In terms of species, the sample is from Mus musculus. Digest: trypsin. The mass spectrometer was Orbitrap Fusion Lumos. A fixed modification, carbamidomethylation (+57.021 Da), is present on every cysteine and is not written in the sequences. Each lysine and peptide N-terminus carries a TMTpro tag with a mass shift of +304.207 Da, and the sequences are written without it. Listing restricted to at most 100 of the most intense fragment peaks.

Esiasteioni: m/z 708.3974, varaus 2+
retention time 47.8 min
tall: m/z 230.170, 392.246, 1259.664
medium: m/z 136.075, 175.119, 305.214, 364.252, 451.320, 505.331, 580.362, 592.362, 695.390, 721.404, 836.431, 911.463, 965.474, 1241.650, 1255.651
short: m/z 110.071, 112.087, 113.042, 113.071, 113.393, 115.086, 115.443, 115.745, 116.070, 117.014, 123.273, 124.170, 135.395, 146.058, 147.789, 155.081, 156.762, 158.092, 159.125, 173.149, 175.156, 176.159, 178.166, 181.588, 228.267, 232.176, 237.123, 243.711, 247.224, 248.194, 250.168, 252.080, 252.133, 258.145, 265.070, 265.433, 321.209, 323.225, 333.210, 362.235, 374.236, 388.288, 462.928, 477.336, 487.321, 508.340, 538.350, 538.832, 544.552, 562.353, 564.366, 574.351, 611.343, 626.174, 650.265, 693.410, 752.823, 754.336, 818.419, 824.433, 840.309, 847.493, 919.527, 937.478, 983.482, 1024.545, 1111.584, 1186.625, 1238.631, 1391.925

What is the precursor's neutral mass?
Computed: 1414.780 Da. Method: (m/z − 1.00728) × 2.

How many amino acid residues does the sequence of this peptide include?
The peptide has 7 residues.

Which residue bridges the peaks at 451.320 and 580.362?
The residue matching the gap of 129.042 is glutamate (E), residue mass 129.043.

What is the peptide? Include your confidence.
SLSEDEK
Match confidence: confident, 99%
Lower-ranked matches: nothing close

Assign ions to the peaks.
451.32 (y1); 580.36 (y2); 695.39 (y3); 824.43 (y4); 911.46 (y5); 1024.55 (y6); 392.25 (b1); 505.33 (b2); 592.36 (b3); 721.40 (b4); 836.43 (b5); 965.47 (b6); 562.35 (y2-H2O); 487.32 (b2-H2O); 574.35 (b3-H2O); 818.42 (b5-H2O); 364.25 (a1); 477.34 (a2); 564.37 (a3); 693.41 (a4); 937.48 (a6); 305.21 (intact tag)

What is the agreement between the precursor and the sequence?
The expected m/z is 708.3973, making the error +0.1 ppm.

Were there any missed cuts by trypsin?
None were missed.